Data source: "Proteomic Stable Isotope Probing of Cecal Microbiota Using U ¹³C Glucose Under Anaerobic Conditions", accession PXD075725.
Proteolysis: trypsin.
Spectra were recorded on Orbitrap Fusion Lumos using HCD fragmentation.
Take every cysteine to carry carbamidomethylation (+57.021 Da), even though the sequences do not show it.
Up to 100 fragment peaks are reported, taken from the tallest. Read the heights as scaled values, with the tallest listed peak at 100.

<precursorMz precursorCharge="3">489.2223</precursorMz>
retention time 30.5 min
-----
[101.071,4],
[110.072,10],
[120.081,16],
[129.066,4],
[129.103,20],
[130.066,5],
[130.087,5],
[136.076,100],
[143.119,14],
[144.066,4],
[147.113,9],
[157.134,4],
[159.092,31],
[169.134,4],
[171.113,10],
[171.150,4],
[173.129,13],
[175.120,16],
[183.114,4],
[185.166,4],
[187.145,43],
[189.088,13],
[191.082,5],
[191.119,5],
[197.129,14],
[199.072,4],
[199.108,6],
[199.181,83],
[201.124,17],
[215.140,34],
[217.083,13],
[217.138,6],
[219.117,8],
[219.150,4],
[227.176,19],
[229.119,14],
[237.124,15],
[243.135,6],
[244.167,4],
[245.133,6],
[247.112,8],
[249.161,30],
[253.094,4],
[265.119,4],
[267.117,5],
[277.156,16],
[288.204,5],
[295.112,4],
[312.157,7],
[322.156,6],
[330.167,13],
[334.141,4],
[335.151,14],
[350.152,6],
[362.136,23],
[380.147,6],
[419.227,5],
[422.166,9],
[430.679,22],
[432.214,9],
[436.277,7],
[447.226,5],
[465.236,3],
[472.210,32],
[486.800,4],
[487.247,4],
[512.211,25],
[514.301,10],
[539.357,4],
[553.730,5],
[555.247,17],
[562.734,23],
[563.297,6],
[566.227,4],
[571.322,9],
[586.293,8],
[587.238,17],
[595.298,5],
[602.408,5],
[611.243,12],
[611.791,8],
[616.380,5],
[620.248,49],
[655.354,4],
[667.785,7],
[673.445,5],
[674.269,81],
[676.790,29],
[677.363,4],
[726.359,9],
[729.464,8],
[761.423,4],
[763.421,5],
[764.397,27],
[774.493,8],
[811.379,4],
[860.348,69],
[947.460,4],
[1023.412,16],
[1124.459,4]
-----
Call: ILDTYWSDHCR [0.99]
Modified residues: only the fixed ones
Formula: C64H92N18O20S
Calculated mass: 1464.6456 Da
Backbone bonds with an ion: 10 of 10
Observed mass: 1464.645 Da
Residues the ladder does not order: none
Assignments: imm(H) (110.072), imm(Y) (136.076), imm(W) (159.092), y1 (175.120), internal-DT-CO (189.088), internal-DT-H2O (199.072), a2 (199.181), internal-LD-CO (201.124), internal-DT (217.083), b2 (227.176), internal-LD (229.119), internal-TY-CO (237.124), internal-DH (253.094), internal-TY (265.119), internal-LDT-H2O (312.157), internal-YW-CO (322.156), internal-LDT (330.167), y2 (335.151), internal-YW (350.152), internal-DTY-H2O (362.136), internal-DTY (380.147), y6-NH3^2+ (422.166), y6^2+ (430.679), y3 (472.210), y7^2+ (512.211), y8-H2O^2+ (553.730), y8^2+ (562.734), internal-DTYW (566.227), y4 (587.238), y9-H2O^2+ (611.243), y9^2+ (620.248), y10-H2O^2+ (667.785), y5 (674.269), y10^2+ (676.790), y6 (860.348), y7 (1023.412), y8 (1124.459)